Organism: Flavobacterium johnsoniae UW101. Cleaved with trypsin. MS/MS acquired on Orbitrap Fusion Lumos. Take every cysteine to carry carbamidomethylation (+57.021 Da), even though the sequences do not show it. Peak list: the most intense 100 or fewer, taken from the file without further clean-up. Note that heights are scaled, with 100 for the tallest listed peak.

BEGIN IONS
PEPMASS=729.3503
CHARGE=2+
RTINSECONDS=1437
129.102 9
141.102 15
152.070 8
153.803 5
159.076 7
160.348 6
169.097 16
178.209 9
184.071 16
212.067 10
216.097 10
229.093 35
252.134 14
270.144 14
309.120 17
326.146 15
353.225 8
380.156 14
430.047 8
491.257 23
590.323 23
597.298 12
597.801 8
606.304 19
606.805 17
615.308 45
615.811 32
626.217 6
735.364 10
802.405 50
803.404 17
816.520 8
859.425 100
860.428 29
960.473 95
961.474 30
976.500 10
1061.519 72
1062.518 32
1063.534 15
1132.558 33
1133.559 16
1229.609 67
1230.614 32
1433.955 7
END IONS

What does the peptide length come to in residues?
It has 15 residues.

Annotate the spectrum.
491.257 -> y5+, 590.323 -> y6+, 802.405 -> y8+, 859.425 -> y9+, 960.473 -> y10+, 1061.519 -> y11+, 1132.558 -> y12+, 1229.609 -> y13+, 615.308 -> y13++, 229.093 -> b2+, 326.146 -> b3+, 606.304 -> y13-H2O++, 212.067 -> b2-NH3+, 309.120 -> b3-NH3+, 380.156 -> b4-NH3+, 141.102 -> int PA-CO, 159.076 -> int TG, 169.097 -> int PA, 216.097 -> int TGG, 252.134 -> int PAT-H2O, 270.144 -> int PAT, 606.805 -> y13-H2O++ M+1, 615.811 -> y13++ M+1, 803.404 -> y8+ M+1, 860.428 -> y9+ M+1, 961.474 -> y10+ M+1, 1062.518 -> y11+ M+1, 1133.559 -> y12+ M+1, 1230.614 -> y13+ M+1

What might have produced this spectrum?
NNPATTGPDVTTGGR
Reliability: 99%

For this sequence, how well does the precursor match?
The calculated m/z is 729.3526, so the error is -3.1 ppm.

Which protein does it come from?
RagB/SusD domain protein (Fjoh_4815, A5FAF6), residues 380 to 394.

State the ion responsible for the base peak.
m/z: 859.425 | Ion: y9+ | Description: the last 9 residues (GPDVTTGGR), charge 1+

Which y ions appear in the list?
y5, y6, y8, y9, y10, y11, y12 and y13.